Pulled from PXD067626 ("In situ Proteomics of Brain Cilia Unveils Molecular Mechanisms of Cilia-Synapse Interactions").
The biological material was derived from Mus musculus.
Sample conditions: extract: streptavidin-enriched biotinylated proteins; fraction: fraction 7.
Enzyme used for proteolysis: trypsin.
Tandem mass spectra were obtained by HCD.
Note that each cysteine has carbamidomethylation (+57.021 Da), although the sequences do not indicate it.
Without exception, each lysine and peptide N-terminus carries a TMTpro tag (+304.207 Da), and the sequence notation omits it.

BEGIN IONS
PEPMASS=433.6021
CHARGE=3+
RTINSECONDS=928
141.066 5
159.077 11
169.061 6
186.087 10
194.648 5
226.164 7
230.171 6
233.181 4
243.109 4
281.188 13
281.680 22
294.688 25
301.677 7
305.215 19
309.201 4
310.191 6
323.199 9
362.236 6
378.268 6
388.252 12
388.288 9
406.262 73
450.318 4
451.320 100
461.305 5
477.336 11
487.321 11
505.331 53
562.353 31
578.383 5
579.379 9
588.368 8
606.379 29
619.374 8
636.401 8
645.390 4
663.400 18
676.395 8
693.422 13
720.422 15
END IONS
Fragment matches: 226.164 -> y1++, 281.680 -> y2-NH3++, 305.215 -> whole tag, 362.236 -> b1, 451.320 -> y1, 461.305 -> b2, 562.353 -> b3, 579.379 -> y2, 619.374 -> b4, 663.400 -> y3-NH3, 720.422 -> b5
Top candidate: GVTGTQK
Conf.: almost certain, 98%
Close rivals: -
Molecular formula: C44[13C]14H101N11[15N]4O17; Explained intensity: 39%; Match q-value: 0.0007; Protein match: E3 ubiquitin-protein ligase HECW2 (Hecw2, Q6I6G8); Residues: 112-118